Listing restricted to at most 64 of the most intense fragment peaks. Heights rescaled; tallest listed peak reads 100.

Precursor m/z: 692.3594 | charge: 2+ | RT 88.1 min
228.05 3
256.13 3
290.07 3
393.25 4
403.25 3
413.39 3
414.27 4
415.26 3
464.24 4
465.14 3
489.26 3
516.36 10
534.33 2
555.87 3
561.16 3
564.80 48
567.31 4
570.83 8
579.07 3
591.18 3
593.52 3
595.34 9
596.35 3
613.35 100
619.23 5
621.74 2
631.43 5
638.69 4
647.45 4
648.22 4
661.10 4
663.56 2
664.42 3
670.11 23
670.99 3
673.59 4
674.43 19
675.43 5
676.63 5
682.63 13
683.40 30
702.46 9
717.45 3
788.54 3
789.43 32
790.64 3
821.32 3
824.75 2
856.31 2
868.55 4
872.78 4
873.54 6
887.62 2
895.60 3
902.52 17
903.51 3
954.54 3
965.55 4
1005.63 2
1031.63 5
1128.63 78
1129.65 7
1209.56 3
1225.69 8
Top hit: (cam)-TPPELSADIIDR
Estimated confidence: 0.80
Interpreted peaks:
- b2, 256.13
- y2, 290.07
- y3, 403.25
- b4-H2O, 464.24
- y4, 516.36
- y10++, 564.80
- a5, 567.31
- b5, 595.34
- b5 13C, 596.35
- y11++, 613.35
- y5, 631.43
- b6-H2O, 664.42
- precursor-H2O++, 683.40
- y6, 702.46
- y7, 789.43
- b8, 868.55
- y8, 902.52
- y8 13C, 903.51
- y9, 1031.63
- y10, 1128.63
- y10 13C, 1129.65
- b11, 1209.56
- y11, 1225.69

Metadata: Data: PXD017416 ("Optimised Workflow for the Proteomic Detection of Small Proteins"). This sample is of Bacillus subtilis subsp. subtilis str. 168 origin. Recorded for this sample: strain: 168 trp+; material: cells; extract: trypsin digest; method: LTQ Orbitrap Elite, CID. The digesting enzyme was trypsin. How were the ions fragmented? By CID. Fragment tolerance: 0.5 m/z.